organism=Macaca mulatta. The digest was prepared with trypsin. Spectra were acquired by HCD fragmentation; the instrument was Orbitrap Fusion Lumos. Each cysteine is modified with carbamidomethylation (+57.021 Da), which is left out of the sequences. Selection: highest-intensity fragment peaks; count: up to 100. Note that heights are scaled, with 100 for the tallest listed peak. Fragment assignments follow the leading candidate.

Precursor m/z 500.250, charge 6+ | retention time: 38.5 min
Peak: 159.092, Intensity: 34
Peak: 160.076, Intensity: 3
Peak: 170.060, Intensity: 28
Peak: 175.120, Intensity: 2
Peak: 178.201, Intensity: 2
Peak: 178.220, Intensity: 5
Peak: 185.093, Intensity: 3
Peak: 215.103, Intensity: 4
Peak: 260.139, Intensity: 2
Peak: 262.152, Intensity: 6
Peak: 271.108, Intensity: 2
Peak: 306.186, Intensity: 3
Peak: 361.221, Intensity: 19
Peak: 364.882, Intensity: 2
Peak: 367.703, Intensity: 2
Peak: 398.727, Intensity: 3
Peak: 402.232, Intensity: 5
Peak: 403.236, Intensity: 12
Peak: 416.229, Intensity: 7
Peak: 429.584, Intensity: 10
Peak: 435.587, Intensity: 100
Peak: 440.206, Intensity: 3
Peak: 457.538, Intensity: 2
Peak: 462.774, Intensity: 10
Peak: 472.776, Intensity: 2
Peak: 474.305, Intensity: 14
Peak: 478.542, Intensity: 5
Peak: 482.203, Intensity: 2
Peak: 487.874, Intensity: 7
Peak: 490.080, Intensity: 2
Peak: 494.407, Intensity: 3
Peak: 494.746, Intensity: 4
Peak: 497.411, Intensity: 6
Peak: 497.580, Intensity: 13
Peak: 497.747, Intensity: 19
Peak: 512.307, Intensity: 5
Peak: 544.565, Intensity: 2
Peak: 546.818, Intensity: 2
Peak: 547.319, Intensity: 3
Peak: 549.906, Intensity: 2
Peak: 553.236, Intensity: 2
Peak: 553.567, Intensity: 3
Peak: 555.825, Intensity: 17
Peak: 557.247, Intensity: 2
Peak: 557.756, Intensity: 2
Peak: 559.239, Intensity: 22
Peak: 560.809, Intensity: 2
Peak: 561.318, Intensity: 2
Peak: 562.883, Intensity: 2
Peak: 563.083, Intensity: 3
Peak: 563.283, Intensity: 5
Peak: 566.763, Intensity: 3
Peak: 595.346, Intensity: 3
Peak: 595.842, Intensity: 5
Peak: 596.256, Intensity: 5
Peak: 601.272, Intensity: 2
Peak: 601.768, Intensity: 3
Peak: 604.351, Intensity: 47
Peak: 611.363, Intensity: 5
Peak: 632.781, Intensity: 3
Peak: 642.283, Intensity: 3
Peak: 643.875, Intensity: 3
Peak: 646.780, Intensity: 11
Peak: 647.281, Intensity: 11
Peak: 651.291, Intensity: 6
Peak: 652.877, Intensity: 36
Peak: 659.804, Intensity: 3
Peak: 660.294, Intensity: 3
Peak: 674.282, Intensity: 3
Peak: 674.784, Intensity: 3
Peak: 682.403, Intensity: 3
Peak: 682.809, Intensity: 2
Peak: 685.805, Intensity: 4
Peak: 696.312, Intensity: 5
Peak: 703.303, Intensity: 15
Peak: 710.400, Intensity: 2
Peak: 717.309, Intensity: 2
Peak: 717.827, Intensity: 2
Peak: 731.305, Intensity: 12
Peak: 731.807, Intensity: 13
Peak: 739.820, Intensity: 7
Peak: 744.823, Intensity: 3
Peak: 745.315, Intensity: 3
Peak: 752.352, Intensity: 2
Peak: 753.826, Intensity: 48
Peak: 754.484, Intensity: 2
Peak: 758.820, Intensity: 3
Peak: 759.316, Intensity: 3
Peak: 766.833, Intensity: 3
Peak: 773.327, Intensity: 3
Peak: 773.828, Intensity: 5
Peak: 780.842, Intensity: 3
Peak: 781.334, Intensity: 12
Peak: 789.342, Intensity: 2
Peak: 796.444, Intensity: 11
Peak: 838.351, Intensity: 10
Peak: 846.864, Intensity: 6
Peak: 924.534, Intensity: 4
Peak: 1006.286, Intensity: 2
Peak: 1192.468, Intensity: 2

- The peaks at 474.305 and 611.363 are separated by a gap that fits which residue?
  Gap 137.058: histidine (H), residue mass 137.059.

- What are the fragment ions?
  - y(12)+++, 435.59
- y(11)++, 604.35
- y(12)++, 652.88
- Imm-W, 159.09
- y(3), 361.22
- p-NH3^6 2nd isotope, 497.75
- y(10)++, 555.83
- y(4), 474.31
- p-NH3^6 isotope, 497.58
- b(12)-NH3++ isotope, 731.81
- b(12)-NH3++, 731.31
- y(11)+++, 403.24
- y(7), 796.44
- y(8)++, 462.77
- b(14)-NH3++, 838.35
- b(12)++, 739.82
- y(2), 262.15
- p-NH3^6, 497.41
- b(11)-NH3++, 651.29
- b(14)++, 846.86
- y(5), 611.36
- y(9)++, 512.31
- y(11)-NH3++, 595.84
- y(8), 924.53
- internal VD, 215.10
- y(12)-H2O++, 643.88
- y(7)++, 398.73
- internal PS, 185.09
- y(11)-H2O++, 595.35
- y(6), 682.40
- y(5)++, 306.19
- b(11)+++, 440.21
- b(11)++, 659.80
- b(13)-NH3++, 780.84
- a(2), 260.14
- y(10)-H2O++, 546.82
- b(9)-NH3++, 557.25
- y(1), 175.12

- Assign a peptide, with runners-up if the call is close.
  WTGRPTCRDTSCVDPPSVKNAHIVSR, probability 99%